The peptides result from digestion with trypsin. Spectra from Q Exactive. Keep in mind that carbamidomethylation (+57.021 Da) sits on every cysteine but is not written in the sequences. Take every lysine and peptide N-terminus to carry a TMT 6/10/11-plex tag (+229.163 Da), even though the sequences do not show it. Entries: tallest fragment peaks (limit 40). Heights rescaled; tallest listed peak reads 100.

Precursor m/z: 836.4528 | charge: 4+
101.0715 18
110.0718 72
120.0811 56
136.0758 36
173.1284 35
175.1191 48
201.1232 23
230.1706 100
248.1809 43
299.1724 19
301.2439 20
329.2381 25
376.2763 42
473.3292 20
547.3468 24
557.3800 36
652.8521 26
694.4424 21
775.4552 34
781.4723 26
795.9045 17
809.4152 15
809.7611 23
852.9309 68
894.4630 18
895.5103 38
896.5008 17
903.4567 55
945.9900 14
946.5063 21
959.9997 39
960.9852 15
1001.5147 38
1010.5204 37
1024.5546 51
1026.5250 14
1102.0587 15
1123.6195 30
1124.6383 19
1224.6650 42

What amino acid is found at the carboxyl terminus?
Arginine, i.e. R.

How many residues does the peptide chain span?
Its length is 28 residues.

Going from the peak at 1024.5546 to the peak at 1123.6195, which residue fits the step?
The spacing of 99.0649 matches valine (V), whose residue mass is 99.0684.

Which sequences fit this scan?
VFALDQNMRPSTDTLTVTVENSHGLLVR, 99%

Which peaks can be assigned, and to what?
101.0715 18 immonium Q
110.0718 72 immonium H
120.0811 56 immonium F
136.0758 36 ?
173.1284 35 int. TV-CO
175.1191 48 y1+
201.1232 23 int. TV
230.1706 100 intact tag
248.1809 43 ?
299.1724 19 y8+++
301.2439 20 a1+
329.2381 25 b1+
376.2763 42 ?
473.3292 20 ?
547.3468 24 b3+
557.3800 36 y5+
652.8521 26 b9++
694.4424 21 y6+
775.4552 34 b5+
781.4723 26 y7+
795.9045 17 ?
809.4152 15 ?
809.7611 23 ?
852.9309 68 b13++
894.4630 18 ?
895.5103 38 y8+
896.5008 17 ?
903.4567 55 b14++
945.9900 14 ?
946.5063 21 ?
959.9997 39 b15++
960.9852 15 ?
1001.5147 38 b16-H2O++
1010.5204 37 b16++
1024.5546 51 y9+
1026.5250 14 ?
1102.0587 15 b18-NH3++
1123.6195 30 y10+
1124.6383 19 ?
1224.6650 42 y11+